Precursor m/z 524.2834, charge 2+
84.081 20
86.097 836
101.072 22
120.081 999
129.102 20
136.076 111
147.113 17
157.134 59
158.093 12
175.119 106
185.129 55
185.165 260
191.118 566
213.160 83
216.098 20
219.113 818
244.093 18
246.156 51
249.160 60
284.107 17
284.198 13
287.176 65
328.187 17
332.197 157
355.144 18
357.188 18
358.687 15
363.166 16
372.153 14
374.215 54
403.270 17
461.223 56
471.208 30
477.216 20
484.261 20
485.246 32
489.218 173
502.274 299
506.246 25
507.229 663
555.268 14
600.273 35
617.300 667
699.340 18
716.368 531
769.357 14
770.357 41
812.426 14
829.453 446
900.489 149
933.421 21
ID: FALVDQQAR
How sure: confident
Modifications: none
Chemical formula: C46H74N14O14
Monoisotopic mass: 1046.5509 Da
Intensity explained: 82%
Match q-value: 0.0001
Measured neutral mass: 1046.552 Da
Peak assignments:
120.081: immonium F
86.097: immonium L/I
219.113: b2
617.300: y5
191.118: a2
716.368: y6
829.453: y7
502.274: y4
185.165: internal LV-28
332.197: b3
900.489: y8
175.119: y1
213.160: internal LV
157.134: internal AL-28
185.129: internal AL
374.215: y3
246.156: y2
600.273: y5-17
485.246: y4-17
101.072: immonium Q
216.098: internal DQ-28
484.261: y4-18
699.340: y6-17
357.188: y3-17
244.093: internal DQ
328.187: internal LVD
358.687: y6^2
372.153: internal DQQ
812.426: y7-17
284.198: internal ALV
158.093: y1-17

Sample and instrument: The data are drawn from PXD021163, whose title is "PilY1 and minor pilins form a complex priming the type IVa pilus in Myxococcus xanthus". Source species: Myxococcus xanthus DK 1622. Peptides were generated by digestion with trypsin. The mass spectrometer used for acquisition was Q Exactive.